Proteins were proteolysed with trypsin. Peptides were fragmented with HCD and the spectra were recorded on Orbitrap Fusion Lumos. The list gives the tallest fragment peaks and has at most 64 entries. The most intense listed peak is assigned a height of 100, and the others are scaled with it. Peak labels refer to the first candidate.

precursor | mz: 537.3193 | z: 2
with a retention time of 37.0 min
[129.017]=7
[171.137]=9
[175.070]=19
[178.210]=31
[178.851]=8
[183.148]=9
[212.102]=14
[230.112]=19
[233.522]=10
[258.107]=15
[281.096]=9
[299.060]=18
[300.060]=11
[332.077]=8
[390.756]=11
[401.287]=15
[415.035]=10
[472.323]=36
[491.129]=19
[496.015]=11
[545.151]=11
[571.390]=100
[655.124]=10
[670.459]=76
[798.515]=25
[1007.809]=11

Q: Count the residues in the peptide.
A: 10 residues.

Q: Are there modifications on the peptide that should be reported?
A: The answer is no.

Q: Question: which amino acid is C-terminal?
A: Arginine (R).

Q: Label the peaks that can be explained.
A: y3 (401.287), y4 (472.323), y5 (571.390), y6 (670.459), y7 (798.515), b2 (175.070), b3-H2O (258.107), internal TQ-H2O (212.102), internal TQ (230.112)

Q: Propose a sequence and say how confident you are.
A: {"SSTQVVALLR": "99%"}

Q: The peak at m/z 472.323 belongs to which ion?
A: For m/z 472.323, the assignment is y4: the last 4 residues (ALLR), charge 1+.

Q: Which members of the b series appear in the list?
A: b2.

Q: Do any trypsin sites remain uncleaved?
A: None were missed.